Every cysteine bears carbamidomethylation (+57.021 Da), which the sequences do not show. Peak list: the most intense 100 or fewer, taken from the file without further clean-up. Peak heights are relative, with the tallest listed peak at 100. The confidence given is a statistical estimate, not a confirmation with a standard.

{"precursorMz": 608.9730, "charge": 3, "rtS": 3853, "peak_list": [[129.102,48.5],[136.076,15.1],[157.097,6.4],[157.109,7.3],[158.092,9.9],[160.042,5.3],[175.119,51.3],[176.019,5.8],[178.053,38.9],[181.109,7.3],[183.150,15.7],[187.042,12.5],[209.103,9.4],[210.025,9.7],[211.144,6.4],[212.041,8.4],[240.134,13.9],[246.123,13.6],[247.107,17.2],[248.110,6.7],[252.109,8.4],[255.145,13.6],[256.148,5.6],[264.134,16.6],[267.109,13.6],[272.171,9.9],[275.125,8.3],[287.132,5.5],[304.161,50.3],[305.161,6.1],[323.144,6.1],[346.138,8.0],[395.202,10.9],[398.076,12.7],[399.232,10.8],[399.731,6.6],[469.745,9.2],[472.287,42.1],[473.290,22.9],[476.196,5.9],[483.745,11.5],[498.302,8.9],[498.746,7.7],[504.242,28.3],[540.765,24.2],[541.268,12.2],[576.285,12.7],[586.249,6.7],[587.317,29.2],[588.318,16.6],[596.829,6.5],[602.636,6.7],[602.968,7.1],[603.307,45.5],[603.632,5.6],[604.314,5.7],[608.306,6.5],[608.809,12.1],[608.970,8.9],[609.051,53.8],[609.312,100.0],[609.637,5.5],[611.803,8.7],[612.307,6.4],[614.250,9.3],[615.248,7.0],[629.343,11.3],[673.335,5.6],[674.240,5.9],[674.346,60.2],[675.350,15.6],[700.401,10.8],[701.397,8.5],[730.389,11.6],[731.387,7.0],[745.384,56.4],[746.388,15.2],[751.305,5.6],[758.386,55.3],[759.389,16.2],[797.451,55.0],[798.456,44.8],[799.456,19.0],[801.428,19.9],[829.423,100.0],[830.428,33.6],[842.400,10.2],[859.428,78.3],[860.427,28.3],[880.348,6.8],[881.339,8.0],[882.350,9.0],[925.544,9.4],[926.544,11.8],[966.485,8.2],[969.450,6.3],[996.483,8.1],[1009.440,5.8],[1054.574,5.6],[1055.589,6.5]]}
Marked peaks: 829.423 = b7, 859.428 = y8, 674.346 = y6, 745.384 = y7, 758.386 = b6, 175.119 = y1, 304.161 = y2, 603.307 = y5, 830.428 = b7 iso1, 860.427 = y8 iso1, 504.242 = y4, 540.765 = b9^2+, 801.428 = a7, 759.389 = b6 iso1, 675.350 = y6 iso1, 746.388 = y7 iso1, 576.285 = b10^2+, 541.268 = b9^2+ iso1, 730.389 = a6, 483.745 = b8^2+, 629.343 = b5, 399.232 = b3, 842.400 = y8-NH3, 158.092 = y1-NH3, 209.103 = int AH, 498.302 = b4, 608.970 = precursor^3+, 611.803 = b11^2+, 252.109 = int HN, 966.485 = b8, 996.483 = y9, 498.746 = y9^2+, 181.109 = int AH-CO, 157.109 = y1-H2O, 731.387 = a6 iso1, 612.307 = b11^2+ iso1, 323.144 = int AHN, 305.161 = y2 iso1, 604.314 = y5 iso1, 287.132 = y2-NH3
Match: RLEVMEAHNAAVAEER, 0.99
Modifications: none
Monoisotopic mass: 1823.8948 Da
Error: +1.3 ppm
Matched intensity: 49%
Bonds covered: 12 of 15
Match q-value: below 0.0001
Measured neutral mass: 1823.897 Da
Stretches of unproven order: R1-E3, A13-E14
Further peaks fit a co-eluting peptide: QYAMHHEKPLDSLPR (3+), giving 272.171 = y2, 472.287 = y4, 587.317 = y5, 700.401 = y6, 797.451 = y7, 925.544 = y8

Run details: The study covers Leishmania tarentolae and Trypanosoma cruzi cruzi. Proteins were cut into peptides with trypsin. Spectra were recorded on Q Exactive using HCD fragmentation.